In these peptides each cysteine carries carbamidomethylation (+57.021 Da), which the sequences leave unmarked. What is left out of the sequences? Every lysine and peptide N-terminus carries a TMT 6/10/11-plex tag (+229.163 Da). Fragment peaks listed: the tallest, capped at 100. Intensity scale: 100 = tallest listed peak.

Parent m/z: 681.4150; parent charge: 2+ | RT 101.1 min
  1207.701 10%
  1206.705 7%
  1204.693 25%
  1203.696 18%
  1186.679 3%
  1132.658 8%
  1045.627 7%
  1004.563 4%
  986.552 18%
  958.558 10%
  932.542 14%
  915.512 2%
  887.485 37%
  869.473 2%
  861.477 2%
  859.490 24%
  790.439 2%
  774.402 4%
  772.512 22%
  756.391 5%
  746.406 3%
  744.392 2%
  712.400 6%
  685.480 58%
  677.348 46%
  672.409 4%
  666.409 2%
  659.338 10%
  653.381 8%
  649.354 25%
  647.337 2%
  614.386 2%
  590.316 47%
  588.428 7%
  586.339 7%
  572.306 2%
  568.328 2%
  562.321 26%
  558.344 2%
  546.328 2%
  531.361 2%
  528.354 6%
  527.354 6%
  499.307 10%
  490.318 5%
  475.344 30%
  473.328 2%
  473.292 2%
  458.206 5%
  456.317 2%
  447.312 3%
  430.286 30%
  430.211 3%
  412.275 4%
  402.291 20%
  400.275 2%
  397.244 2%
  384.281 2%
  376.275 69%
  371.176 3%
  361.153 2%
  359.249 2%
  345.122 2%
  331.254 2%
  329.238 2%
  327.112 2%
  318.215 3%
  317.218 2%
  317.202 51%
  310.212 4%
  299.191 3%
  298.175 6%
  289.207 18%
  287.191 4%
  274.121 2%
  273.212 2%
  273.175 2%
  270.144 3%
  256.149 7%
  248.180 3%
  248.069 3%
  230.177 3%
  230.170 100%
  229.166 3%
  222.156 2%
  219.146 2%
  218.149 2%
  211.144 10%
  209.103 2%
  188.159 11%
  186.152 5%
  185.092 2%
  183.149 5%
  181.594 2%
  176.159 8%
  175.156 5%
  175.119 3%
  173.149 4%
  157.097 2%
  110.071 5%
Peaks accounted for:
376.275	y_1+
475.344	y_2+
588.428	y_3+
685.480	y_4+
772.512	y_5+
932.542	y_6+
1045.627	y_7+
317.202	b_1+
430.286	b_2+
590.316	b_3+
677.348	b_4+
774.402	b_5+
887.485	b_6+
986.552	b_7+
359.249	y_1-NH3+
915.512	y_6-NH3+
412.275	b_2-H2O+
572.306	b_3-H2O+
659.338	b_4-H2O+
756.391	b_5-H2O+
869.473	b_6-H2O+
289.207	a_1+
402.291	a_2+
562.321	a_3+
649.354	a_4+
746.406	a_5+
859.490	a_6+
958.558	a_7+
672.409	parent-H2O++
157.097	internal-SP-CO
183.149	internal-PL-CO
185.092	internal-SP
211.144	internal-PL
248.069	internal-CS
274.121	internal-LC
298.175	internal-SPL
310.212	internal-PLV
327.112	internal-CSP-H2O
345.122	internal-CSP
361.153	internal-LCS
397.244	internal-SPLV
458.206	internal-LCSP
230.170	intact tag
Top candidate: SLCSPLVK
Confidence: confident
Monoisotopic mass: 1360.8154 Da
Error: +0.0 ppm
Cleavages seen: 7 of 7
Neutral mass: 1360.815 Da
Order taken from the database: none

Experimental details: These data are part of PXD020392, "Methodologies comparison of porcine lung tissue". Origin (species): Sus scrofa domesticus. The sample: material: lung tissue; tmt mix: control and hydrogen sulfide inhalation lung samples; fraction: fraction 4. Cleavage enzyme: trypsin. Acquisition: HCD on Orbitrap Fusion Lumos.